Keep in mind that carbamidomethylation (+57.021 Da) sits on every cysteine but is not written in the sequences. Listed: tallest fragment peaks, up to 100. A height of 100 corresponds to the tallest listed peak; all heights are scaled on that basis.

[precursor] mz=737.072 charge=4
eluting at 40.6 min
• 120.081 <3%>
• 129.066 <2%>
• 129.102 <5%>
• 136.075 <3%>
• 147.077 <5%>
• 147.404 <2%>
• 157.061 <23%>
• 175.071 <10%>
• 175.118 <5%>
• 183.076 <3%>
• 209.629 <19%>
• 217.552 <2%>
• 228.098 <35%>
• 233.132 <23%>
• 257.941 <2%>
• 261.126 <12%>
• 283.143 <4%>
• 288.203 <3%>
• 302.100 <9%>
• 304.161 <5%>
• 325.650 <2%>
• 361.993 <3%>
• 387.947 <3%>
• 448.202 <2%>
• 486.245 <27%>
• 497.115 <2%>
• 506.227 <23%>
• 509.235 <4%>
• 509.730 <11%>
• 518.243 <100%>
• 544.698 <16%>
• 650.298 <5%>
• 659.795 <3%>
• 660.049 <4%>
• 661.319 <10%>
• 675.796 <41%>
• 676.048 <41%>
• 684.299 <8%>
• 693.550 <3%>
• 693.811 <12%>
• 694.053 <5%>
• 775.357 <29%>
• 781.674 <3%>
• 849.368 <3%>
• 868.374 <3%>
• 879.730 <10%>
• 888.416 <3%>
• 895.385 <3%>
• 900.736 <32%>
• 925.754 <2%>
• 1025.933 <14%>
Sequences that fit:
1. SSAPGGM(+15.99)YKPSGGYGDKYDYGSRDEER (0.90)
Modified residues: oxidation on M7
Monoisotopic mass: 2944.2570 Da
Cleavages seen: 8 of 26
Neutral mass: 2944.259 Da
Peak assignments: {"136.075": "imm. Y", "147.077": "a2", "157.061": "b2-H2O", "175.071": "b2", "175.118": "y1", "228.098": "b3-H2O", "304.161": "y2", "448.202": "b9²⁺", "506.227": "y8²⁺", "650.298": "internal-PGGM(+15.99)YK", "675.796": "y24⁴⁺", "676.048": "y24⁴⁺+i", "684.299": "y18³⁺", "693.550": "y25⁴⁺", "849.368": "y22³⁺", "868.374": "y23³⁺", "895.385": "b9", "900.736": "y24³⁺", "1025.933": "y18²⁺"}

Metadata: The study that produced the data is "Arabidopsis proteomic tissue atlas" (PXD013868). organism=Arabidopsis thaliana. Sample details: strain: Columbia-0; genotype: wild type. Proteolysis was carried out with trypsin. Fragmentation by HCD; spectra measured on Q Exactive HF.